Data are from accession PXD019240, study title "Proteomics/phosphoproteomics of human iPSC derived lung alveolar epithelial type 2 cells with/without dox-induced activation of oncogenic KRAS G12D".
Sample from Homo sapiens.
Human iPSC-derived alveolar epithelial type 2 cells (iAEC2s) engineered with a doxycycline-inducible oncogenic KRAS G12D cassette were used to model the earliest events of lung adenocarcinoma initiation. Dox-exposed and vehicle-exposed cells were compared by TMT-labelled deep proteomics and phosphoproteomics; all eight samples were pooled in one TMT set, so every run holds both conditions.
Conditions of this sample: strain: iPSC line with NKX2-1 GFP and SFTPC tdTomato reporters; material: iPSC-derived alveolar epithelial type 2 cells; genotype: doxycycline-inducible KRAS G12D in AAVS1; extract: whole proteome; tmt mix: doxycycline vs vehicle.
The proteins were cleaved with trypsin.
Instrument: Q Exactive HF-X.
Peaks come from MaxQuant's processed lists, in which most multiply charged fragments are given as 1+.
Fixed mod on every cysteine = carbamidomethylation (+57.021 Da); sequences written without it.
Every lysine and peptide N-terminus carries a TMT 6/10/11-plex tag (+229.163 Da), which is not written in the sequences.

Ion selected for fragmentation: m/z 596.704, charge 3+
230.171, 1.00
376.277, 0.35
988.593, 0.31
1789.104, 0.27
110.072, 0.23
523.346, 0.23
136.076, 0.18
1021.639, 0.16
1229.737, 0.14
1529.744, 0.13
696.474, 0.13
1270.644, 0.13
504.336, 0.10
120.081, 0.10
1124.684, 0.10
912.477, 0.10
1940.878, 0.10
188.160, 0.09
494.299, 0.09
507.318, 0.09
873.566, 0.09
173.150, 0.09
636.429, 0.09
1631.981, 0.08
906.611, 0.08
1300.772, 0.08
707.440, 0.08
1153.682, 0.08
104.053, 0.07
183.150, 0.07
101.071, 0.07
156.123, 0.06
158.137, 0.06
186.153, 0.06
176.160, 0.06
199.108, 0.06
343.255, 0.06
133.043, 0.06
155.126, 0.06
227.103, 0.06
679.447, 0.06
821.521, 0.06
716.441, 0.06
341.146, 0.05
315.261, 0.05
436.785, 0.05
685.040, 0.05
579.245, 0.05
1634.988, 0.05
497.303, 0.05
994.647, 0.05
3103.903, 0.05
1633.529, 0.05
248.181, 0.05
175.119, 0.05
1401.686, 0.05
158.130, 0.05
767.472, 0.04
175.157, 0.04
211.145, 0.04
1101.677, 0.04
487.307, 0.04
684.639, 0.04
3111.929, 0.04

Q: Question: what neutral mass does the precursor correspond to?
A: 1787.090 Da, where the mass equals 3 times (m/z − 1.00728).

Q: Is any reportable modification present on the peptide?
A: No.

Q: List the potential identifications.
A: QRPIPLSMIFK
Estimated confidence: 0.99

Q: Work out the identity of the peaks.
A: Q immonium 101.07; M immonium 104.05; F immonium 120.08; intact tag 230.17; y1 376.28; b2-17 497.30; y2 523.35; y3 636.43; b4-17 707.44; y4 767.47; b5 821.52; b7 1021.64

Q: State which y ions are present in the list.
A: y1, y2, y3 and y4.

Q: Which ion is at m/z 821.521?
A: For m/z 821.521, the assignment is b5: the first 5 residues (QRPIP), charge 1+.

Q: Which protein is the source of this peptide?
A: RelA-associated inhibitor (PPP1R13L, Q8WUF5), residues 367 to 377.